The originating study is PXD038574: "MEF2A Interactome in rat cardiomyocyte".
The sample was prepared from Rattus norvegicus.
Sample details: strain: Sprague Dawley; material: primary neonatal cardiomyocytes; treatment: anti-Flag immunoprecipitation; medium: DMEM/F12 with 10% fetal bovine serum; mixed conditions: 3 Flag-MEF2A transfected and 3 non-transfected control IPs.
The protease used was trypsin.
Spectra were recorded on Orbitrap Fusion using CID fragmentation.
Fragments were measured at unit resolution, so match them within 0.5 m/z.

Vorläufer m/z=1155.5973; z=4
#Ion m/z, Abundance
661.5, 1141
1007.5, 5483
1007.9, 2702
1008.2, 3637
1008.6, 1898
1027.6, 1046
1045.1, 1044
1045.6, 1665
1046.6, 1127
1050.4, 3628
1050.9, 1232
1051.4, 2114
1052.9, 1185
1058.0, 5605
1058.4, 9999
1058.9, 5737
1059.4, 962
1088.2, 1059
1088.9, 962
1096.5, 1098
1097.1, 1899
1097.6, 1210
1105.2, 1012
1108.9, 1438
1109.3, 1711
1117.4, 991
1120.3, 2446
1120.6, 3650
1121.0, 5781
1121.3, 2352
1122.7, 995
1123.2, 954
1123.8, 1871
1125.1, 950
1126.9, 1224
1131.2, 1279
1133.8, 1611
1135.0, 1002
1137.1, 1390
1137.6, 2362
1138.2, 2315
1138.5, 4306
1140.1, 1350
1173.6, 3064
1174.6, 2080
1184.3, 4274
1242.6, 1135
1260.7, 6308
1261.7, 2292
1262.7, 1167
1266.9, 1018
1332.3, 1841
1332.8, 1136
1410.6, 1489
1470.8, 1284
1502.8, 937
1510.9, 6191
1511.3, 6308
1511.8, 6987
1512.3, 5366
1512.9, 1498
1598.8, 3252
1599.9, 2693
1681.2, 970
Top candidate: (itraq8)-GYEDYLQSPLQPLM(ox)DNLESQTYEVFEK(itraq8)DPIK(itraq8) via the M+1 peak
Probability correct: 65%
Neutral mass: 4618.360 Da (M+1 peak)
Peak labels:
661.5: y3
1332.3: y17^2
1510.9: y20^2
1007.5: y20^3
1050.4: y21^3
1088.2: y22^3
1120.6: y23^3
1045.6: b6
1173.6: b7
1260.7: b8
1470.8: b10
1598.8: b11
1242.6: b8-H2O
1046.6: b6 isotope
1174.6: b7 isotope
1261.7: b8 isotope
1599.9: b11 isotope